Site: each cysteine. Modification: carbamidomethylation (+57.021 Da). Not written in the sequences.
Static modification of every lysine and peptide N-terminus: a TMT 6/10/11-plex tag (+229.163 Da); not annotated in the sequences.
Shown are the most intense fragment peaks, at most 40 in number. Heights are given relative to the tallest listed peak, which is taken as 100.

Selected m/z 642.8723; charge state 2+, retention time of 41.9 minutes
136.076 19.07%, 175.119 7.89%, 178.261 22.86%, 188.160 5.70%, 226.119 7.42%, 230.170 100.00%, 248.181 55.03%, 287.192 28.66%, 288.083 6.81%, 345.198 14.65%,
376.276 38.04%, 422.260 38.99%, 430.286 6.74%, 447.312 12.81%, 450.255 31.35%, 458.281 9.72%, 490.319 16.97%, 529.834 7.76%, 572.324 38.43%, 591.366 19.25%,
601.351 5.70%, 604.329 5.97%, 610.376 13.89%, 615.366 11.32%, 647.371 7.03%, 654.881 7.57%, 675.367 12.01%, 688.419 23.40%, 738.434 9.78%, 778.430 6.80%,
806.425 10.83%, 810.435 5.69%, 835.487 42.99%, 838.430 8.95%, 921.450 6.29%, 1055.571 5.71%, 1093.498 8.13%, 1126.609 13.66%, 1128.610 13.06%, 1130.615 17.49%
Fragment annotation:
376.28	y1+ +K
447.31	y2+ +A
610.38	y3+ +Y
738.43	y5+ +GA
835.49	y6+ +P
287.19	b1+ +G
450.26	b2+ +Y
604.33	b4+ +PG
675.37	b5+ +A
838.43	b6+ +Y
430.29	y2-NH3+
422.26	a2+
647.37	a5+
810.44	a6+
226.12	internal PGA
136.08	imm Y
230.17	tag ion
Possible identities:
  GYPGAYAK	secure, 99%
Modified residues: only the fixed ones | Molecular formula: C55[13C]8H95N11[15N]2O15 | Share of listed intensity explained: 54% | Backbone bonds with an ion: 7 of 7 | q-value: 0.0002 | Precursor neutral mass: 1283.730 Da | Order not shown by the fragments: none

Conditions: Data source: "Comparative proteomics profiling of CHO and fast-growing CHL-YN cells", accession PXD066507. The sample under study is from Cricetulus griseus. The study compares the proteomes of antibody-producing Chinese hamster lung (CHL-YN) cells, antibody-producing CHO-K1 cells and Chinese hamster lung tissue. The aim is to find which features of the fast-growing CHL-YN host come from the tissue and which are unique to the cell line. Biological triplicates of each group were TMT10plex-labelled, pooled and fractionated into 24 fractions, so each run holds all groups. Sample conditions: tmt channels: CHO-K1-IgG cells, CHL-YN-IgG cells, lung tissue (triplicates); fraction: 12. Digestion protease: trypsin. Instrument = Orbitrap Fusion Lumos; fragmentation = HCD.